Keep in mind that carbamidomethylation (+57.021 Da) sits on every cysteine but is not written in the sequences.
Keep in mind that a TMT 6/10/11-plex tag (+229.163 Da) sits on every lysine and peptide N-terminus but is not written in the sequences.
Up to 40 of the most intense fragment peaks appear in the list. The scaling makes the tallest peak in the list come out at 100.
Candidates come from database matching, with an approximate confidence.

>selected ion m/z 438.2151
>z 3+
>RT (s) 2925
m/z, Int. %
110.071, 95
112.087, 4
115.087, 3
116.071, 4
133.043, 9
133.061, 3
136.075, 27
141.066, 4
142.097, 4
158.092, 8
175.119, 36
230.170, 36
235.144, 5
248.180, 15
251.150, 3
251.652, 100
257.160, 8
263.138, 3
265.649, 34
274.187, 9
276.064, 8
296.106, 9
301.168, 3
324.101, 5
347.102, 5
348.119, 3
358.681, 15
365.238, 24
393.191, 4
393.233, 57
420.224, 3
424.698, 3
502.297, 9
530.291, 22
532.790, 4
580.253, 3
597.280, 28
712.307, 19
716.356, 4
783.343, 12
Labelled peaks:
  175.119 y1
  274.187 y2
  597.280 y4
  712.307 y5
  783.343 y6
  393.233 b1
  530.291 b2
  265.649 b2^2+
  301.168 b3^2+
  716.356 b4
  358.681 b4^2+
  158.092 y1-NH3
  257.160 y2-NH3
  420.224 y3-NH3
  580.253 y4-NH3
  365.238 a1
  502.297 a2
  235.144 YV-CO internal
  263.138 YV internal
  276.064 DC internal
  296.106 CY-CO internal
  324.101 CY internal
  347.102 ADC internal
  110.071 imm(H)
  112.087 imm(R-NH3)
  133.043 imm(C(cam))
  136.075 imm(Y)
  230.170 tag ion
Ranking: {"YHADCYVR": "firm"}
PTMs: only the fixed ones; Molecular formula: C55[13C]4H86N15[15N]O16S; Theoretical neutral mass: 1311.6233 Da; Precursor error: +0.1 ppm; Bonds covered: 6 of 7; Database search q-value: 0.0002; Protein match: 1-acyl-sn-glycerol-3-phosphate acyltransferase delta (Agpat4, Q8K4X7); Residues: 249-256; Order taken from the database: C5-Y6

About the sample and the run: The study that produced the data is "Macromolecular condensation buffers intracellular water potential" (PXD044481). Species sampled: Mus musculus. Sample details: material: primary lung fibroblasts; tmt channels: control, hypoosmotic, hyperosmotic, low temperature, high temperature (duplicates) mixed in one run. Digestion enzyme: trypsin. Fragment spectra were generated by HCD and measured on Q Exactive.